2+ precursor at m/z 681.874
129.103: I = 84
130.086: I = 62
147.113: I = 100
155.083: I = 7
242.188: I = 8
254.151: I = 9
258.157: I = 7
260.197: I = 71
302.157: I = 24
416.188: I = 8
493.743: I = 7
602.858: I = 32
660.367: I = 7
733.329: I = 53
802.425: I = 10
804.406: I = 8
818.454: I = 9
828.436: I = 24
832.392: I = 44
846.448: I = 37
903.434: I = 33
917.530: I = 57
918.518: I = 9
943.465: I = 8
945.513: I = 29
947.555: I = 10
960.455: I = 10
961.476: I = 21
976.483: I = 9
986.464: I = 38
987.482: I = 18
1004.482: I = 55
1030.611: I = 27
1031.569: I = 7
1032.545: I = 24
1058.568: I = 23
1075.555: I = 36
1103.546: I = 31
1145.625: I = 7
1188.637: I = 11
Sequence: (+43.01)-DTRPGYVATVLK, probability 0.75; another sequence or form, probability 0.25
Fragment ions: 129.103 = y1-H2O; 130.086 = y1-NH3; 147.113 = y1; 155.083 = int(PG); 242.188 = y2-H2O; 258.157 = int(TR); 260.197 = y2; 416.188 = b3; 493.743 = b9-H2O++; 602.858 = y11++; 733.329 = b6; 804.406 = a7; 832.392 = b7; 903.434 = b8; 947.555 = y9; 976.483 = a9; 986.464 = b9-H2O; 1004.482 = b9; 1075.555 = a10; 1103.546 = b10

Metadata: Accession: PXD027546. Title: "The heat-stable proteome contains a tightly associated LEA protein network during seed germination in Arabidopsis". Sample origin: Arabidopsis thaliana. Conditions of this sample: strain: Col-0; genotype: wild type; extract: heat-stable protein fraction. Digestion of the proteins employed trypsin. The mass spectrometer used was Q Exactive HF, with HCD as the fragmentation method.